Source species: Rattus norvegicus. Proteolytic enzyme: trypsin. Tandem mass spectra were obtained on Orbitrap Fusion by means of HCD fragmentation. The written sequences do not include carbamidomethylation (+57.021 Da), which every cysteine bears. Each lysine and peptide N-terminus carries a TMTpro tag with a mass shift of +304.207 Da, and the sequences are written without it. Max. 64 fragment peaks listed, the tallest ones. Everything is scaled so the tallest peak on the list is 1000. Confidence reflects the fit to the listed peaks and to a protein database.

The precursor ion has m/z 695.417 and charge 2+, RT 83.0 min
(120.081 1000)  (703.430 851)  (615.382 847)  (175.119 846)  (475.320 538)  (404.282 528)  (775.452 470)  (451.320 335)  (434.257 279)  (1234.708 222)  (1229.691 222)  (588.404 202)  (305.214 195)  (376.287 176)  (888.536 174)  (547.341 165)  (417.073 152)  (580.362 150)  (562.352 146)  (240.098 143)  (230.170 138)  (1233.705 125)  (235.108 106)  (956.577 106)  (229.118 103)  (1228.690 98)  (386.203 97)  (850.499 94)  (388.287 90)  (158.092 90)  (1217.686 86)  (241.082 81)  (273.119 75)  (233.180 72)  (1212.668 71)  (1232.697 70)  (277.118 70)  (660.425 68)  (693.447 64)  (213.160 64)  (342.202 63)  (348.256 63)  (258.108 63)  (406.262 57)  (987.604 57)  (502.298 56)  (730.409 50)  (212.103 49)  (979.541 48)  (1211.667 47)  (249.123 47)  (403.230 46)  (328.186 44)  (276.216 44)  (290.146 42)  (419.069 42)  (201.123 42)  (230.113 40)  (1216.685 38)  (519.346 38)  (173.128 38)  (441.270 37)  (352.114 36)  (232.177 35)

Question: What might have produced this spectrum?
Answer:
#1 EIIDLVLDR - 0.99

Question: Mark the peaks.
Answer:
mz,ion
175.119,y1 +R
290.146,y2 +D
403.230,y3 +L
502.298,y4 +V
615.382,y5 +L
730.409,y6 +D
956.577,y8 +II
434.257,b1 +E
547.341,b2 +I
660.425,b3 +I
775.452,b4 +D
888.536,b5 +L
987.604,b6 +V
158.092,y1-NH3
273.119,y2-NH3
386.203,y3-NH3
406.262,a1
519.346,a2
328.186,int DLV
342.202,int IID
441.270,int IDLV
305.214,intact tag

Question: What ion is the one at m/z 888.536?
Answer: m/z 888.536 is b5: the first 5 residues (EIIDL), charge 1+.

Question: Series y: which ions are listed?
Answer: y1, y2, y3, y4, y5, y6 and y8.